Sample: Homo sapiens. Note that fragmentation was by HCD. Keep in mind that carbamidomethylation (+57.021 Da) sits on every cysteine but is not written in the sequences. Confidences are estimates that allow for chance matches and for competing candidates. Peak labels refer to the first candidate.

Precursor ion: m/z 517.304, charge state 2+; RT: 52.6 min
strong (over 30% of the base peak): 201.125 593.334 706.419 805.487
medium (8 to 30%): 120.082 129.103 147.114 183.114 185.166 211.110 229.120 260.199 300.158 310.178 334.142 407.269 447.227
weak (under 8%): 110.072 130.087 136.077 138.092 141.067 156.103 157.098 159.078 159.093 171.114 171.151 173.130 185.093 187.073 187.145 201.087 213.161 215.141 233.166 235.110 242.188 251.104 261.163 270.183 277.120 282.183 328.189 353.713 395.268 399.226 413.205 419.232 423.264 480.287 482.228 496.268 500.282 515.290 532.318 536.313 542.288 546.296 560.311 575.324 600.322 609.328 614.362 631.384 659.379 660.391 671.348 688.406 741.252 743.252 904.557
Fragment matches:
- y1, 147.114
- y2, 260.199
- y3, 407.269
- y4, 536.313
- y5, 593.334
- y6, 706.419
- y6^2, 353.713
- y7, 805.487
- y8, 904.557
- b2, 229.120
- b3, 328.189
- y1-H2O, 129.103
- y1-NH3, 130.087
- y2-H2O, 242.188
- y5-H2O, 575.324
- y6-H2O, 688.406
- b2-H2O, 211.110
- b3-H2O, 310.178
- b4-H2O, 423.264
- b5-H2O, 480.287
- b6-H2O, 609.328
- a2, 201.125
- internal-GE-CO, 159.078
- internal-LG, 171.114
- internal-VL-CO, 185.166
- internal-GE, 187.073
- internal-VL, 213.161
- internal-FL-CO, 233.166
- internal-FL, 261.163
- internal-VLG, 270.183
- internal-EF, 277.120
- internal-LGE, 300.158
- internal-GEF, 334.142
- internal-VLGE, 399.226
- internal-LGEF, 447.227
- F immonium, 120.082
Best hit: EVVLGEFLK 99%
Mods: none
Calculated monoisotopic mass: 1032.5855 Da
Explained intensity: 83%
Bond coverage: 8 of 8
Protein: Protein VAC14 homolog (VAC14, Q08AM6)
Residues: 237-245
Protein's organism: Homo sapiens
Order not fixed by the main ion series: none